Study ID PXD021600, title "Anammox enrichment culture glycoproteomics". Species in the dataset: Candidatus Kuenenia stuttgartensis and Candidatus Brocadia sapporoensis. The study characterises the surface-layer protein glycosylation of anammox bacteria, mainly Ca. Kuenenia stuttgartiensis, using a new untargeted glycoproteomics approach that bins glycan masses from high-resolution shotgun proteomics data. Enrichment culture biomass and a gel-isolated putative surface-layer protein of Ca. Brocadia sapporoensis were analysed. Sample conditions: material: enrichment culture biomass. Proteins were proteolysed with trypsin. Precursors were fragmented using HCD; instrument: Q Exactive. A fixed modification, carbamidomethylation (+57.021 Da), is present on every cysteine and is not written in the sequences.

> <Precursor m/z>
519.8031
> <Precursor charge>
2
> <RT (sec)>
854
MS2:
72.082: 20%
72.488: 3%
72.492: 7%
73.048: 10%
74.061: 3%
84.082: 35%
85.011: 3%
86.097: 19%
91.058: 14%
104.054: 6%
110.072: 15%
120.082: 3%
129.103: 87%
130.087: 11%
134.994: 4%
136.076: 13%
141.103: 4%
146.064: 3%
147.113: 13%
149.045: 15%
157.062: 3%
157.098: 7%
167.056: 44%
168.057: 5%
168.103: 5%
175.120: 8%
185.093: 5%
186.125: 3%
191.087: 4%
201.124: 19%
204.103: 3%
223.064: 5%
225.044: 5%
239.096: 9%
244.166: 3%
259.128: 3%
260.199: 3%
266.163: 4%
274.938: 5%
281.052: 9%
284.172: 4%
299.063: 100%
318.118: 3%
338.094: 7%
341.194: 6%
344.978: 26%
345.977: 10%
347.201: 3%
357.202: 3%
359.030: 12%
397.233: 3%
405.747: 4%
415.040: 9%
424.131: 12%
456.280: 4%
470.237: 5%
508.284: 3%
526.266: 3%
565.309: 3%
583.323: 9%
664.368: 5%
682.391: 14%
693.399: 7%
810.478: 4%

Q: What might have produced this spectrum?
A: DLKVIEGHK
Reliability: confident, 99%
Runners-up: none

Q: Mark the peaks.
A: [(72.082, "immonium V"), (84.082, "immonium K-17"), (86.097, "immonium L/I"), (110.072, "immonium H"), (129.103, "y1-18"), (130.087, "y1-17"), (147.113, "y1"), (201.124, "a2"), (266.163, "y2-18"), (284.172, "y2"), (341.194, "y3"), (397.233, "y7-17(2+)"), (405.747, "y7(2+)"), (456.280, "b4"), (470.237, "y4"), (565.309, "y5-18"), (583.323, "y5"), (682.391, "y6"), (810.478, "y7")]

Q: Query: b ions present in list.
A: b4.